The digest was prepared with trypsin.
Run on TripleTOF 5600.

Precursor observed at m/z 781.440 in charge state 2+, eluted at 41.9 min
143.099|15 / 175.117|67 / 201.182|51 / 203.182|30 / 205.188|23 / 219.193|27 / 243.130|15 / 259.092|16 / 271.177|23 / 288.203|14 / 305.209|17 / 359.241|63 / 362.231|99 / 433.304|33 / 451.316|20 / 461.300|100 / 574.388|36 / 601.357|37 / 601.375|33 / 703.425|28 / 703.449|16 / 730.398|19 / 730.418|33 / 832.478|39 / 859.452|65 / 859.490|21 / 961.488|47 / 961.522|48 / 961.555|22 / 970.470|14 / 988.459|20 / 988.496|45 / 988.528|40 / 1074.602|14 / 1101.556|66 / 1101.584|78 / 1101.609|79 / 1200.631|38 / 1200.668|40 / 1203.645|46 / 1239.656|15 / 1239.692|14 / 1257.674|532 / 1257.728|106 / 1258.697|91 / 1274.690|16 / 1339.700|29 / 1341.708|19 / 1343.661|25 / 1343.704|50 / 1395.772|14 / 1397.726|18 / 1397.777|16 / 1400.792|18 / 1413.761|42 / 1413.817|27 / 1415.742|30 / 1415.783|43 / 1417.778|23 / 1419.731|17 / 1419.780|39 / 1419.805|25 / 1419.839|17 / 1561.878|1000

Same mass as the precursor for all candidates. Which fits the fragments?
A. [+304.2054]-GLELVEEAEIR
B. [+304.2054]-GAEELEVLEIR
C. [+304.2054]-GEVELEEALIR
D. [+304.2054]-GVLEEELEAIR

Option: D; peptide: [+304.2054]-GVLEEELEAIR. The b and y ions that match come to 6 for A, 5 for B, 9 for C and 18 for D.

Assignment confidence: high, 99%
Explained peaks: y1 at 175.117 | y2-NH3 at 271.177 | y2 at 288.203 | y3 at 359.241 | b1 at 362.231 | a2 at 433.304 | b2 at 461.300 | b3 at 574.388 | y5 at 601.375 | b4 at 703.425 | y6 at 730.418 | b5 at 832.478 | y7 at 859.452 | b6 at 961.522 | y8-H2O at 970.470 | y8 at 988.496 | b7 at 1074.602 | y9 at 1101.584 | y10 at 1200.631 | b8 at 1203.645 | b9 at 1274.690 | precursor at 1561.878